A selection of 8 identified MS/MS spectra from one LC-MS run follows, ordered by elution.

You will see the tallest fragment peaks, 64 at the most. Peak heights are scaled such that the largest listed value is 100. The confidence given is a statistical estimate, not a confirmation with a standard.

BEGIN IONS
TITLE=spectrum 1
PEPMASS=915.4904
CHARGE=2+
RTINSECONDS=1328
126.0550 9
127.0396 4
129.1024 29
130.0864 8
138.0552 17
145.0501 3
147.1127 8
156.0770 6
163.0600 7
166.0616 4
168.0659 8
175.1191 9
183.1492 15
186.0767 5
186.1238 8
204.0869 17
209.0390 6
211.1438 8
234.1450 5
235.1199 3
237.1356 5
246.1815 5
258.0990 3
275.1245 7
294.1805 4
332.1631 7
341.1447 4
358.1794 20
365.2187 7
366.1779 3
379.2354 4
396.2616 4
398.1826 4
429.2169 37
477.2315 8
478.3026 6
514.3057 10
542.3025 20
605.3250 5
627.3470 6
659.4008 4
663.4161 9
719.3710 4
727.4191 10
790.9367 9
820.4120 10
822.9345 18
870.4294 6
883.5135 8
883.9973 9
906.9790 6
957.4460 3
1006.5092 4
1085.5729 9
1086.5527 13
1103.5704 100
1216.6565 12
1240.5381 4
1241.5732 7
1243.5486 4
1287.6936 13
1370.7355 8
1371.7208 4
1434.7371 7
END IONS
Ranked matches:
#1 GKPIM[Oxidation]ALPSVTNKNESK (confidence 0.99)
Monoisotopic mass: 1828.9717 Da | Mass error: -3.0 ppm | Share of listed intensity explained: 66% | Source protein: Uncharacterized protein (M513_01126, A0A085MKZ7) | Residues: 384-400
Assignments: 1103.5704 -> y10, 429.2169 -> PIM[Oxidation]A internal, 129.1024 -> y1-H2O, 358.1794 -> PIM[Oxidation] internal, 542.3025 -> PIM[Oxidation]AL internal, 822.9345 -> y15 2+, 183.1492 -> PI-CO internal, 1086.5527 -> y10-NH3, 1287.6936 -> y12, 1216.6565 -> y11, 820.4120 -> y7, 727.4191 -> b7, 663.4161 -> b7-CH4SO, 790.9367 -> y15-CH4SO 2+, 211.1438 -> PI internal, 477.2315 -> y4, 186.1238 -> b2, 147.1127 -> y1, 130.0864 -> y1-NH3, 1370.7355 -> y13-CH4SO, 1434.7371 -> y13, 332.1631 -> IM[Oxidation]A internal, 627.3470 -> PSVTNK internal, 906.9790 -> parent-NH3 2+, 234.1450 -> y2, 605.3250 -> y5, 396.2616 -> b4, 1006.5092 -> y9, 719.3710 -> y6, 379.2354 -> b4-NH3

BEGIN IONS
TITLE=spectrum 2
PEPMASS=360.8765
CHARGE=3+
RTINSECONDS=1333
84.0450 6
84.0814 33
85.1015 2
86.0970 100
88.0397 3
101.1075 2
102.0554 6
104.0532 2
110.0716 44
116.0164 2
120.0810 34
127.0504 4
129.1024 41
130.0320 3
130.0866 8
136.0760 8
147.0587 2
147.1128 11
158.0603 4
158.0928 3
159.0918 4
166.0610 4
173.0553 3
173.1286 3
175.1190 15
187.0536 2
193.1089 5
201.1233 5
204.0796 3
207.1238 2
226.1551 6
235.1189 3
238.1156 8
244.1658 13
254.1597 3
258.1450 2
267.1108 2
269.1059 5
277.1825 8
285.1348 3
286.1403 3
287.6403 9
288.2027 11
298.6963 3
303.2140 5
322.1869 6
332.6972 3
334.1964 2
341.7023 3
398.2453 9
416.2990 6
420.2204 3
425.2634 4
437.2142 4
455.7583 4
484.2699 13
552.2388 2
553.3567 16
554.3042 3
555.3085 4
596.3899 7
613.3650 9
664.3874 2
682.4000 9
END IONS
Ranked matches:
#1 LGDLEHLRK (confidence 0.99)
Monoisotopic mass: 1079.6087 Da | Mass error: -1.0 ppm | Share of listed intensity explained: 61% | Source protein: TROVE domain-containing protein (M513_00462, A0A085NRF2) | Residues: 370-378
Assignments: 86.0970 -> Imm-L/I, 110.0716 -> Imm-H, 129.1024 -> y1-H2O, 84.0814 -> Imm-K-NH3, 553.3567 -> y4, 484.2699 -> y8 2+, 147.1128 -> y1, 682.4000 -> y5, 398.2453 -> y6 2+, 277.1825 -> y4 2+, 130.0866 -> y1-NH3, 84.0450 -> Imm-E-H2O, 416.2990 -> y3, 102.0554 -> Imm-E, 303.2140 -> y2, 455.7583 -> y7 2+, 286.1403 -> b3, 88.0397 -> Imm-D, 173.0553 -> GD internal, 332.6972 -> y5-H2O 2+, 341.7023 -> y5 2+, 664.3874 -> y5-H2O, 101.1075 -> Imm-K, 258.1450 -> a3, 267.1108 -> EH internal

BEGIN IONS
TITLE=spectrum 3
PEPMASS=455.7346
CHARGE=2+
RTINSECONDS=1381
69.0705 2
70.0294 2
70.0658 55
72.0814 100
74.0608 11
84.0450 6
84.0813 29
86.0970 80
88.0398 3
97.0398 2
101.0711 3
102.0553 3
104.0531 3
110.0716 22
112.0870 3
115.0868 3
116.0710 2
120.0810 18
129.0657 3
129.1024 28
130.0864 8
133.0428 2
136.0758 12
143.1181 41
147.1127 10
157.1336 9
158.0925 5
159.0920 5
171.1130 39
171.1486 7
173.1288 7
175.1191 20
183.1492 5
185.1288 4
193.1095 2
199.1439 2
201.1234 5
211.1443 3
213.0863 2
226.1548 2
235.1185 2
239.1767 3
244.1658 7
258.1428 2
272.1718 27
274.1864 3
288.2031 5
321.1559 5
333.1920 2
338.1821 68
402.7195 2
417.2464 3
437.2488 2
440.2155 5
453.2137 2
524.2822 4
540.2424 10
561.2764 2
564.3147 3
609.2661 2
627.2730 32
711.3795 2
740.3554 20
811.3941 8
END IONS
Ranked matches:
#1 VALSSDYR (confidence 0.99)
Monoisotopic mass: 909.4556 Da | Mass error: -1.0 ppm | Share of listed intensity explained: 60%
Assignments: 72.0814 -> Imm-V, 86.0970 -> Imm-L/I, 338.1821 -> y2, 143.1181 -> a2, 171.1130 -> b2, 627.2730 -> y5, 175.1191 -> y1, 740.3554 -> y6, 136.0758 -> Imm-Y, 540.2424 -> y4, 157.1336 -> AL-CO internal, 811.3941 -> y7, 173.1288 -> LS-CO internal, 201.1234 -> LS internal, 158.0925 -> y1-NH3, 321.1559 -> y2-NH3, 185.1288 -> AL internal, 112.0870 -> Imm-R-NH3, 88.0398 -> Imm-D, 453.2137 -> y3, 609.2661 -> y5-H2O

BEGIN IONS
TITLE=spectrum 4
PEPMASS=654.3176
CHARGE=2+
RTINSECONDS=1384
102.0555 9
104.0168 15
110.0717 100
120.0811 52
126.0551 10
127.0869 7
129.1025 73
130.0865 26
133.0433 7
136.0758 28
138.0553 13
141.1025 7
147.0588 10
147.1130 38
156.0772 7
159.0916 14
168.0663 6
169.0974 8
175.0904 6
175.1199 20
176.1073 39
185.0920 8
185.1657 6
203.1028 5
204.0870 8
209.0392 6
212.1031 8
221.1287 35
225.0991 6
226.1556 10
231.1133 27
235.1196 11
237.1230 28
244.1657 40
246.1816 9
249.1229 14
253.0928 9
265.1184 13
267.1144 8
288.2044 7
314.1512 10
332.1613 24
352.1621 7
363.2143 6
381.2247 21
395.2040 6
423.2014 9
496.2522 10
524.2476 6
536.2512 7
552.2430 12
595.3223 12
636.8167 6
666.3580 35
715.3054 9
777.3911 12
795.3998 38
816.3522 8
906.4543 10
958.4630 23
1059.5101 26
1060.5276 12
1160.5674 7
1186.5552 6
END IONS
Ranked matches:
#1 FTTYEAVDHPK (confidence 0.99)
Monoisotopic mass: 1306.6194 Da | Mass error: +1.0 ppm | Share of listed intensity explained: 71% | Source protein: protein-serine/threonine phosphatase (M513_10499, A0A085MYE7) | Residues: 458-468
Assignments: 110.0717 -> Imm-H, 129.1025 -> y1-H2O, 120.0811 -> Imm-F, 244.1657 -> y2, 147.1130 -> y1, 795.3998 -> y7, 221.1287 -> a2, 666.3580 -> y6, 237.1230 -> TY-CO internal, 136.0758 -> Imm-Y, 231.1133 -> b2-H2O, 1059.5101 -> y9, 130.0865 -> y1-NH3, 332.1613 -> b3-H2O, 958.4630 -> y8, 381.2247 -> y3, 249.1229 -> b2, 265.1184 -> TY internal, 595.3223 -> y5, 777.3911 -> y7-H2O, 235.1196 -> HP internal, 496.2522 -> y4, 226.1556 -> y2-H2O, 423.2014 -> AVDH internal, 253.0928 -> DH internal, 102.0555 -> Imm-E, 185.0920 -> TT-H2O internal, 352.1621 -> VDH internal, 1160.5674 -> y10, 225.0991 -> DH-CO internal, 363.2143 -> y3-H2O, 203.1028 -> TT internal

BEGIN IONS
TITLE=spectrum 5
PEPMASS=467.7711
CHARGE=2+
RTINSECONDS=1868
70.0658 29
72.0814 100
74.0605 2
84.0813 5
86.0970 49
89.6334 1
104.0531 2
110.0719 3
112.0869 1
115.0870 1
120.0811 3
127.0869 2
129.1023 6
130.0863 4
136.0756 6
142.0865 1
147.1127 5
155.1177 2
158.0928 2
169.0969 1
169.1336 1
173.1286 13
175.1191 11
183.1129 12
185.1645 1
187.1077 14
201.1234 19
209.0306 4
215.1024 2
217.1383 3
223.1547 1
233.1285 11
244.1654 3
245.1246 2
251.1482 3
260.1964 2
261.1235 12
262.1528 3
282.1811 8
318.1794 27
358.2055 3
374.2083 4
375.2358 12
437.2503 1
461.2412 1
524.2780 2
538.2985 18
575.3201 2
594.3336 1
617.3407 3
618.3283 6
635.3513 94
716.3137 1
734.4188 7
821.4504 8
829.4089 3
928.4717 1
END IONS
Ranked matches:
#1 LSVPYLSR (confidence 0.99)
Monoisotopic mass: 933.5284 Da | Mass error: -0.8 ppm | Share of listed intensity explained: 87% | Source protein: Galectin (M513_04814, A0A085MAM6) | Residues: 11-18
Assignments: 72.0814 -> Imm-V, 635.3513 -> y5, 86.0970 -> Imm-L/I, 70.0658 -> Imm-P, 318.1794 -> y5 2+, 201.1234 -> b2, 538.2985 -> y4, 187.1077 -> SV internal, 173.1286 -> a2, 261.1235 -> PY internal, 375.2358 -> y3, 183.1129 -> b2-H2O, 233.1285 -> PY-CO internal, 175.1191 -> y1, 821.4504 -> y7, 282.1811 -> b3-H2O, 734.4188 -> y6, 136.0756 -> Imm-Y, 618.3283 -> y5-NH3, 374.2083 -> PYL internal, 358.2055 -> y3-NH3, 617.3407 -> y5-H2O, 262.1528 -> y2, 245.1246 -> y2-NH3, 158.0928 -> y1-NH3, 112.0869 -> Imm-R-NH3, 461.2412 -> PYLS internal, 169.0969 -> SV-H2O internal

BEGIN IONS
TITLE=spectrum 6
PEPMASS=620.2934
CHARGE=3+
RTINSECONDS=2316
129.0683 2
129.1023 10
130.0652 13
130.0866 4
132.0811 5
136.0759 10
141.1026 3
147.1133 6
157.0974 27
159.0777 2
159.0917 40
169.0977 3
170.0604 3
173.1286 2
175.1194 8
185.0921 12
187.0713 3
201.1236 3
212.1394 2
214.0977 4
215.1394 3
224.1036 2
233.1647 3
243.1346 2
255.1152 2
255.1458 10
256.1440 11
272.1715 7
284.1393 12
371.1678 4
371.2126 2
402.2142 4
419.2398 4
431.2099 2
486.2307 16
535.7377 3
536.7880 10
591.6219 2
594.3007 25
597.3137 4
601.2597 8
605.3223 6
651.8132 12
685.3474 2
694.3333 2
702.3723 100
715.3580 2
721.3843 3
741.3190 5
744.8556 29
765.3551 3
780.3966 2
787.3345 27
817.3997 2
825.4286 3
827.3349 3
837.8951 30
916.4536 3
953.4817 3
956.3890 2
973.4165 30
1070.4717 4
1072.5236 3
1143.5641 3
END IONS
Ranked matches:
#1 SPWWDDRVDPWFPR (confidence 0.99)
Monoisotopic mass: 1857.8587 Da | Mass error: -0.2 ppm | Share of listed intensity explained: 65%
Assignments: 702.3723 -> y5, 159.0917 -> Imm-W, 837.8951 -> y12 2+, 744.8556 -> y11 2+, 157.0974 -> a2, 594.3007 -> y9 2+, 486.2307 -> DDRV internal, 185.0921 -> b2, 284.1393 -> PW internal, 651.8132 -> y10 2+, 256.1440 -> PW-CO internal, 536.7880 -> y8 2+, 255.1458 -> y2-NH3, 175.1194 -> y1, 272.1715 -> y2, 605.3223 -> y4, 402.2142 -> y3-NH3, 419.2398 -> y3, 371.1678 -> b3, 431.2099 -> PWF internal, 817.3997 -> y6, 685.3474 -> y5-NH3

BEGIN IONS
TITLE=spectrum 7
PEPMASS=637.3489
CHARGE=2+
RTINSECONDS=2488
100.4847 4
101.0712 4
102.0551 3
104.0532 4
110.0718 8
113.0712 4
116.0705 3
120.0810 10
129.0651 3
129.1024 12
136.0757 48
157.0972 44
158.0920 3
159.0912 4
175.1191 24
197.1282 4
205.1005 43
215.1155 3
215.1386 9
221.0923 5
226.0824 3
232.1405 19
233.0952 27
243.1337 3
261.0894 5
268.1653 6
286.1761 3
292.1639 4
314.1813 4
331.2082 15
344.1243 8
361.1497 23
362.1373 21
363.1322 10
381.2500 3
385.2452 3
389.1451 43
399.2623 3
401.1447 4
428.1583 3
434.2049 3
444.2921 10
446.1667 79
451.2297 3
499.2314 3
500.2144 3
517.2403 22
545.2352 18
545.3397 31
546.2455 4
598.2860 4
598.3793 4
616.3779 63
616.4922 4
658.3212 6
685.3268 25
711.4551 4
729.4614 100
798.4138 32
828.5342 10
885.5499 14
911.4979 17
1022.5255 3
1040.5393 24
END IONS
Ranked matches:
#1 [Gln->pyro-Glu]-QNYGVLATIVGR (confidence 0.99)
Monoisotopic mass: 1272.6826 Da | Mass error: +0.5 ppm | Share of listed intensity explained: 69%
Assignments: 729.4614 -> y7, 446.1667 -> b4, 616.3779 -> y6, 136.0757 -> Imm-Y, 157.0972 -> GV internal, 389.1451 -> b3, 545.3397 -> y5, 175.1191 -> y1, 361.1497 -> a3, 517.2403 -> a5, 232.1405 -> y2, 545.2352 -> b5, 331.2082 -> y3, 885.5499 -> y9, 129.1024 -> GV-CO internal, 444.2921 -> y4, 828.5342 -> y8, 215.1386 -> TI internal, 268.1653 -> LAT-H2O internal, 658.3212 -> b6, 221.0923 -> YG internal, 711.4551 -> y7-H2O, 314.1813 -> y3-NH3, 197.1282 -> TI-H2O internal, 101.0712 -> Imm-Q, 286.1761 -> LAT internal, 215.1155 -> y2-NH3, 399.2623 -> LATI internal, 428.1583 -> b4-H2O, 385.2452 -> VLAT internal, 158.0920 -> y1-NH3, 226.0824 -> b2, 434.2049 -> NYGV internal
Likely interfering peptide: TMEILSFFER (2+), giving 233.0952 -> b2, 362.1373 -> b3, 451.2297 -> y3, 685.3268 -> y5, 798.4138 -> y6, 911.4979 -> y7, 1040.5393 -> y8

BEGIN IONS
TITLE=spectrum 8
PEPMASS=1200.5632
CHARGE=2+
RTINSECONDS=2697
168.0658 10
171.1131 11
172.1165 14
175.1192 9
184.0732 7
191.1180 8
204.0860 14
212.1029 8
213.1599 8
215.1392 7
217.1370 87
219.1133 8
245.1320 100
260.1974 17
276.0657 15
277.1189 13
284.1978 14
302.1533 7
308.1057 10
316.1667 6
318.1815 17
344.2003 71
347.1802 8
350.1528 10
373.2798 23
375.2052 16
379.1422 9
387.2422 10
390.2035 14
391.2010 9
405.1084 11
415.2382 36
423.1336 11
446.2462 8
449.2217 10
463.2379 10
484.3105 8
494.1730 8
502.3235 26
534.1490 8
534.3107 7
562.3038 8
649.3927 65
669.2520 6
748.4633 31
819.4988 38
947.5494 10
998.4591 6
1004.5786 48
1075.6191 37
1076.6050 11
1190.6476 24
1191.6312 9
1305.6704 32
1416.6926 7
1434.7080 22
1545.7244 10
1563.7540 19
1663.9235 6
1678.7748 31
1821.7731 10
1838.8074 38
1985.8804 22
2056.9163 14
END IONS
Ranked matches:
#1 MIVAFC[Carbamidomethyl]DEEDDAGQAVFELLK (confidence 0.99)
Monoisotopic mass: 2399.1025 Da | Mass error: +3.9 ppm | Share of listed intensity explained: 83%
Assignments: 245.1320 -> b2, 217.1370 -> a2, 344.2003 -> b3, 649.3927 -> y5, 1004.5786 -> y9, 819.4988 -> y7, 1838.8074 -> y16, 1075.6191 -> y10, 415.2382 -> b4, 1305.6704 -> y12, 748.4633 -> y6, 1678.7748 -> y15, 502.3235 -> y4, 1190.6476 -> y11, 373.2798 -> y3, 1434.7080 -> y13, 1985.8804 -> y17, 1563.7540 -> y14, 318.1815 -> VAF internal, 260.1974 -> y2, 276.0657 -> C[Carbamidomethyl]D internal, 284.1978 -> IVA internal, 2056.9163 -> y18, 390.2035 -> FEL internal, 277.1189 -> FE internal, 405.1084 -> C[Carbamidomethyl]DE internal, 171.1131 -> VA internal, 423.1336 -> FC[Carbamidomethyl]D internal, 947.5494 -> y8, 387.2422 -> a4, 308.1057 -> FC[Carbamidomethyl] internal, 1821.7731 -> y16-NH3, 379.1422 -> AFC[Carbamidomethyl] internal, 191.1180 -> AF-CO internal, 219.1133 -> AF internal, 494.1730 -> AFC[Carbamidomethyl]D internal, 534.1490 -> C[Carbamidomethyl]DEE internal, 213.1599 -> IV internal, 562.3038 -> b5, 484.3105 -> y4-H2O, 1416.6926 -> y13-H2O, 534.3107 -> a5

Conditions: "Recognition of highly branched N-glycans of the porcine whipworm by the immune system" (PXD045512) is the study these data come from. Species: Trichuris suis. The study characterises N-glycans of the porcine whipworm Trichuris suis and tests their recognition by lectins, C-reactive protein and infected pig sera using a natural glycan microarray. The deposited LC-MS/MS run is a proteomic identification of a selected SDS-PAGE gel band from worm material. Enzyme: trypsin. Measured on Q Exactive.